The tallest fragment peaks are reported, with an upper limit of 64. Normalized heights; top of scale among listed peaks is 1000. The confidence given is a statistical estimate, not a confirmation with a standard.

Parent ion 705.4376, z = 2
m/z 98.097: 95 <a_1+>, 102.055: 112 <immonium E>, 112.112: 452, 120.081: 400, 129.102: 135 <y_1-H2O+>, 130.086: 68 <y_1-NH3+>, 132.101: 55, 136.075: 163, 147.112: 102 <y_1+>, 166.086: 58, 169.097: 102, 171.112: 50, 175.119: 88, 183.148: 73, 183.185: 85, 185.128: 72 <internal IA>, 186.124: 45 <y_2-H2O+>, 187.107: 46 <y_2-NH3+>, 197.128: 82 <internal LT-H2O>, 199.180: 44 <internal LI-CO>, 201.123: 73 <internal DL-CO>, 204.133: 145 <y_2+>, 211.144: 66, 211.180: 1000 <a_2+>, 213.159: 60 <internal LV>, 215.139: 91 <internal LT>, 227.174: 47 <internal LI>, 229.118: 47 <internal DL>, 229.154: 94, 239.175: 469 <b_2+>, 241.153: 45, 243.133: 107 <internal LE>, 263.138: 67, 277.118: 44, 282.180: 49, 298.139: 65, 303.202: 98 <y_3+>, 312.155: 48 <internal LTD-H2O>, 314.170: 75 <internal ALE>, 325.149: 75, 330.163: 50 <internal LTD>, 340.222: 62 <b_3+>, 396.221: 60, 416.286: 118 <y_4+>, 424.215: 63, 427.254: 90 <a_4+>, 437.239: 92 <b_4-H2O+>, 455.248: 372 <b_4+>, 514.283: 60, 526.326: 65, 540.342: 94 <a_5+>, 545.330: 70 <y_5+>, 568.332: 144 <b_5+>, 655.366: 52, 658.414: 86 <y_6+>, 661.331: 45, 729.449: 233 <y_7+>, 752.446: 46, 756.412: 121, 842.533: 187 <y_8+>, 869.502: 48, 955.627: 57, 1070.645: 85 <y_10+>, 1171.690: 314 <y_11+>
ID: [Delta:H(2)C(2)]-VLTDLIALELVGK (prob. 90%)
Matched intensity: 66%
Order not fixed by the main ion series: V1-L2

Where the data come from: Cleavage enzyme: trypsin. The fragmentation method was HCD, and the measurements were made on Q Exactive Plus.